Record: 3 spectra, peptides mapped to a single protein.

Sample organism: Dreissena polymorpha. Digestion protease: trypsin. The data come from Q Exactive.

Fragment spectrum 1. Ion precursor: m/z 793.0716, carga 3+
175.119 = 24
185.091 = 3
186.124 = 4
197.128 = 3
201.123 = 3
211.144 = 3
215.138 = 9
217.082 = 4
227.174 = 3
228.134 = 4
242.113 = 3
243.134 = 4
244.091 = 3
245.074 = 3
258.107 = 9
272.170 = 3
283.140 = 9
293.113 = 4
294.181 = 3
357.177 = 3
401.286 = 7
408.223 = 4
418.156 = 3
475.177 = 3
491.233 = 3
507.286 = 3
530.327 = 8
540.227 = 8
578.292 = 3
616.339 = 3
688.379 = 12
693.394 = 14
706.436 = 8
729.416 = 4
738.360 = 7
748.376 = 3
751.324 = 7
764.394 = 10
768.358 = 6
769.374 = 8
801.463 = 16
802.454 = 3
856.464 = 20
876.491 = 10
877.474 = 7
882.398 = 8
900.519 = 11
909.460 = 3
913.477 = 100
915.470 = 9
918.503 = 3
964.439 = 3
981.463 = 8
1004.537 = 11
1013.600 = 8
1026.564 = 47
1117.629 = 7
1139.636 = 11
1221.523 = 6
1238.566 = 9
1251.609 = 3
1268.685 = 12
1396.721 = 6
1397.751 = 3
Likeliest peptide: TDNSGPPVNVQEILGYYEILR (99%)
Annotated peaks:
- 175.119: y1
- 197.128: internal-PV
- 215.138: internal-EI-28
- 217.082: b2
- 227.174: internal-IL
- 228.134: internal-VQ
- 242.113: internal-SGP
- 243.134: internal-EI
- 258.107: internal-QE
- 293.113: internal-YE
- 294.181: internal-PPV
- 357.177: internal-VQE
- 401.286: y3
- 408.223: internal-PPVN
- 418.156: b4
- 475.177: b5
- 530.327: y4
- 693.394: y5
- 751.324: b8-17
- 768.358: b8
- 856.464: y6
- 882.398: b9
- 913.477: y7
- 964.439: b10-17
- 981.463: b10
- 1026.564: y8
- 1139.636: y9
- 1221.523: b12-17
- 1238.566: b12
- 1268.685: y10

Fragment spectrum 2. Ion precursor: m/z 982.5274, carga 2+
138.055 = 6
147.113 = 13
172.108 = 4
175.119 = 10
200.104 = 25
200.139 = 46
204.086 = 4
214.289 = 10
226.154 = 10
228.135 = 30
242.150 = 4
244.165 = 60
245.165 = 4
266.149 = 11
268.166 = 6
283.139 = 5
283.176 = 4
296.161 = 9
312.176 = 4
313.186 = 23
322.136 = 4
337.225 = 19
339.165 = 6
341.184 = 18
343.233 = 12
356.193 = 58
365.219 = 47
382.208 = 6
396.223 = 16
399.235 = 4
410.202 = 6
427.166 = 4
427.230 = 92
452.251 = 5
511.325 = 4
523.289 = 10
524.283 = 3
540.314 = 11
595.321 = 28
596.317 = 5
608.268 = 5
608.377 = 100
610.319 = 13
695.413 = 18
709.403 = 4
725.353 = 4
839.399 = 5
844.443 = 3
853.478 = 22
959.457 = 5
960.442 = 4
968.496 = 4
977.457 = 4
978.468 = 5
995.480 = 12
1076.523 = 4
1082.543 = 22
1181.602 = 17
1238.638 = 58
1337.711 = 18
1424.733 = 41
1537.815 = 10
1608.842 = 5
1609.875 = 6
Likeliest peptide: NIQAISVGVNDGTSPPAVPK (99%)
Annotated peaks:
- 147.113: y1
- 172.108: internal-QA-28
- 200.104: internal-QA
- 200.139: a2
- 226.154: y2-18
- 228.135: b2
- 242.150: internal-IQ
- 244.165: y2
- 266.149: internal-PPA
- 268.166: internal-PAV
- 313.186: internal-IQA
- 339.165: b3-17
- 343.233: y3
- 356.193: b3
- 365.219: internal-PPAV
- 399.235: a4
- 410.202: b4-17
- 427.230: b4
- 511.325: y5
- 523.289: b5-17
- 540.314: b5
- 608.377: y6
- 610.319: b6-17
- 695.413: y7
- 853.478: y9
- 968.496: y10
- 1082.543: y11
- 1181.602: y12
- 1238.638: y13
- 1337.711: y14
- 1424.733: y15
- 1537.815: y16
- 1608.842: y17

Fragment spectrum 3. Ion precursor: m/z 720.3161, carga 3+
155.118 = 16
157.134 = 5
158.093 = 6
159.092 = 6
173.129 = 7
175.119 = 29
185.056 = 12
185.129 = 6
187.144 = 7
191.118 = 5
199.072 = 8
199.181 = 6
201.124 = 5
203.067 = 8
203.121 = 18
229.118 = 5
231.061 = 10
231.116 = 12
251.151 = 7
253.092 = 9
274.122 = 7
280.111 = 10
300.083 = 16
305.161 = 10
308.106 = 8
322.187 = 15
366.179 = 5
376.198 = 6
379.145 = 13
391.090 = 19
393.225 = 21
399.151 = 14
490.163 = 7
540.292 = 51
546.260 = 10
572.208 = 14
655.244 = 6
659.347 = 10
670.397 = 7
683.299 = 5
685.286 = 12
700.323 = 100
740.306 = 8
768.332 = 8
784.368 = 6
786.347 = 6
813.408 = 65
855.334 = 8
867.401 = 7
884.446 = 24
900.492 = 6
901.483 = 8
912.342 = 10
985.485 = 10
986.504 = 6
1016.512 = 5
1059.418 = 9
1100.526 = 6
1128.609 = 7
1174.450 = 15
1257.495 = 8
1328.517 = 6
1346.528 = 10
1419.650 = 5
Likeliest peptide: DDC(+57.02)VIHDGFDTALC(+57.02)FAFR (99%)
Annotated peaks:
- 157.134: internal-AL-28
- 158.093: y1-17
- 175.119: y1
- 185.129: internal-AL
- 203.067: a2
- 231.061: b2
- 251.151: internal-IH
- 253.092: internal-HD
- 274.122: internal-LC(+57.02)
- 280.111: internal-C(+57.02)F-28
- 305.161: y2-17
- 308.106: internal-C(+57.02)F
- 322.187: y2
- 366.179: internal-IHD
- 376.198: y3-17
- 379.145: internal-C(+57.02)FA
- 391.090: b3
- 393.225: y3
- 490.163: b4
- 540.292: y4
- 683.299: y5-17
- 700.323: y5
- 740.306: b6
- 813.408: y6
- 855.334: b7
- 884.446: y7
- 912.342: b8
- 985.485: y8
- 1059.418: b9
- 1100.526: y9
- 1174.450: b10
- 1257.495: b11-18
- 1328.517: b12-18
- 1346.528: b12
- 1419.650: y12

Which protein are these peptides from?
Uncharacterized protein (DPMN_014660, A0A9D4NA31).

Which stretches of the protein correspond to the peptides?
NIQAISVGVNDGTSPPAVPK (205-224), DDCVIHDGFDTALCFAFR (262-279), TDNSGPPVNVQEILGYYEILR (280-300).

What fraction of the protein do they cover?
Together they cover 59 out of 776 residues (8%).